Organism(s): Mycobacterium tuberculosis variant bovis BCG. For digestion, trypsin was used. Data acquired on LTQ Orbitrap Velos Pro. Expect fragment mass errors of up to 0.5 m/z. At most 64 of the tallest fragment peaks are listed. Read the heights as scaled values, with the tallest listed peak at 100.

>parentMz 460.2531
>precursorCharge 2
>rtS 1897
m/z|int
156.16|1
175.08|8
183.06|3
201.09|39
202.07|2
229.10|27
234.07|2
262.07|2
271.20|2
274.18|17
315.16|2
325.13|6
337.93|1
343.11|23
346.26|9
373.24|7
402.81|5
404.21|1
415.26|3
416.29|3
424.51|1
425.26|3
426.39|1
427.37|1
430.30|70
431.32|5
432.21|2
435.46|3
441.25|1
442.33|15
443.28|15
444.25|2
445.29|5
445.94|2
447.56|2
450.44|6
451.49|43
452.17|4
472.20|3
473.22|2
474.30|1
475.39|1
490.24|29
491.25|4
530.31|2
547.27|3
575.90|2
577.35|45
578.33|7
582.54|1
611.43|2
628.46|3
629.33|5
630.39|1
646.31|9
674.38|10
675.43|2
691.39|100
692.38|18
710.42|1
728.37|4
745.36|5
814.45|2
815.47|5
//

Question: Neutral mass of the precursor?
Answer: M = (m/z − 1.00728) × 2 = 918.492 Da.

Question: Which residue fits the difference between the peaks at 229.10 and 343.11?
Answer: The difference is 114.01, which corresponds to asparagine (N), residue mass 114.04.

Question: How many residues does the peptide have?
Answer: The peptide is 8 residues long.

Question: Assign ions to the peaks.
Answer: y1 +R = 175.08, y2 +V = 274.18, y3 +V = 373.24, y4 +G = 430.30, y5 +F = 577.35, y6 +N = 691.39, y6++ = 346.26, y7++ +L = 402.81, b2 +DL = 229.10, b3 +N = 343.11, b4 +F = 490.24, b5 +G = 547.27, b6 +V = 646.31, b7 +V = 745.36, y6-NH3 = 674.38, b3-H2O = 325.13, b4-H2O = 472.20, b6-NH3 = 629.33, b7-NH3 = 728.37, a2 = 201.09, precursor-H2O++ = 451.49, y4 M+1 = 431.32, b4 M+1 = 491.25, y5 M+1 = 578.33, b6-NH3 M+1 = 630.39, y6-NH3 M+1 = 675.43, y6 M+1 = 692.38

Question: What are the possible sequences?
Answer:
#1 DLNFGVVR	0.99

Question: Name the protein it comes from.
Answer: ESX-5 secretion system protein EccC5 (eccC5, P9WNA5), residues 157 to 164.